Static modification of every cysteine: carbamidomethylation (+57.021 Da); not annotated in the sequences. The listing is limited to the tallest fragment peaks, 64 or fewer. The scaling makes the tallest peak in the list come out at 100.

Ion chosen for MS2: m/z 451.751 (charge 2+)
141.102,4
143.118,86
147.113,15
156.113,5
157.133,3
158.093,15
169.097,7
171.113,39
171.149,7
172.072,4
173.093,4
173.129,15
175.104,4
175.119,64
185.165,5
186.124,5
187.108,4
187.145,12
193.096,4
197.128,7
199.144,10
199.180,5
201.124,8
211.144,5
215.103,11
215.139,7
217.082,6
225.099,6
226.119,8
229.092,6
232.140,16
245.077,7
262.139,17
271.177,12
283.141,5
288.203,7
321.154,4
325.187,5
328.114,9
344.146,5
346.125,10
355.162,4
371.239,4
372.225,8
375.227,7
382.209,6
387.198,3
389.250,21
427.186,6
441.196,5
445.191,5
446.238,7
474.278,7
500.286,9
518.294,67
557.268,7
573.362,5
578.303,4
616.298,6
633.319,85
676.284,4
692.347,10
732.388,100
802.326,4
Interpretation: AVVDETLR 0.99
Formula: C38H67N11O14
Monoisotopic mass: 901.4869 Da
Matched intensity: 73%
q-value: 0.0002
Source protein: Isotrichodermin C-15 hydroxylase (MMYC01_203807, A0A175W837)
Taxon: Madurella mycetomatis
Order not shown by the fragments: A1-V2
Fragment annotation: 143.118 [a2], 158.093 [y1-NH3], 171.113 [b2], 171.149 [internal-VV-CO], 175.119 [y1], 187.108 [internal-VD-CO], 187.145 [internal-TL-CO], 197.128 [internal-TL-H2O], 199.144 [internal-VV], 215.103 [internal-VD], 215.139 [internal-TL], 217.082 [internal-DE-CO], 245.077 [internal-DE], 271.177 [y2-NH3], 288.203 [y2], 328.114 [internal-DET-H2O], 344.146 [internal-VDE], 346.125 [internal-DET], 371.239 [y3-H2O], 372.225 [y3-NH3], 389.250 [y3], 445.191 [internal-VDET], 500.286 [y4-H2O], 518.294 [y4], 616.298 [y5-NH3], 633.319 [y5], 732.388 [y6]

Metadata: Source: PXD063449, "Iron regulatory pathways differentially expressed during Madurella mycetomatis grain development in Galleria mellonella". Origin (species): Madurella mycetomatis. Digestion: trypsin. Run on Q Exactive, fragmented with HCD.